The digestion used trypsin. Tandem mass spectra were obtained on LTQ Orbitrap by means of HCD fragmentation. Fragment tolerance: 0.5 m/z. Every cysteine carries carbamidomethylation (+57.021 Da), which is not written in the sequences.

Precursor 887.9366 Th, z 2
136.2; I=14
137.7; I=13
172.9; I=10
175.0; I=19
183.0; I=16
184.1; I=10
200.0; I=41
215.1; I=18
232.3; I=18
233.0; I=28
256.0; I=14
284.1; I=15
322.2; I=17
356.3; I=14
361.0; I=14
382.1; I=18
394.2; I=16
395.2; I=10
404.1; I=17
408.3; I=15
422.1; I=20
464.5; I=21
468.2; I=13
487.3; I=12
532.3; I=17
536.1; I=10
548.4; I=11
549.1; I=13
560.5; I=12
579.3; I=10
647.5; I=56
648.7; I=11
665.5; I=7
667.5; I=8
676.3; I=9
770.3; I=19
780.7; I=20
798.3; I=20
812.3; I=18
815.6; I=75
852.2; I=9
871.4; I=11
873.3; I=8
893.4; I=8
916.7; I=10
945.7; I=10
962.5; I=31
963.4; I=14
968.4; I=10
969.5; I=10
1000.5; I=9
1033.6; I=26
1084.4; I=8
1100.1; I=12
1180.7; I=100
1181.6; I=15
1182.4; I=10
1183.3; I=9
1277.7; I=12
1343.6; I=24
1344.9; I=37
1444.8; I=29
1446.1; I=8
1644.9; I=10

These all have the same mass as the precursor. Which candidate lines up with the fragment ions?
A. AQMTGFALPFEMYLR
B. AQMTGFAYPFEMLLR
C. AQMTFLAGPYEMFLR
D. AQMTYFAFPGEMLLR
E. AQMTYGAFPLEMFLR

Option D, AQMTYFAFPGEMLLR.

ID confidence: 0.99
Peak identities: 175.0 y1, 532.3 y4, 815.6 y7, 408.3 y7++, 962.5 y8, 1033.6 y9, 1180.7 y10, 1343.6 y11, 1444.8 y12, 200.0 b2, 183.0 b2-NH3, 404.1 a4, 136.2 imm. Y, 963.4 y8 iso1, 1181.6 y10 iso1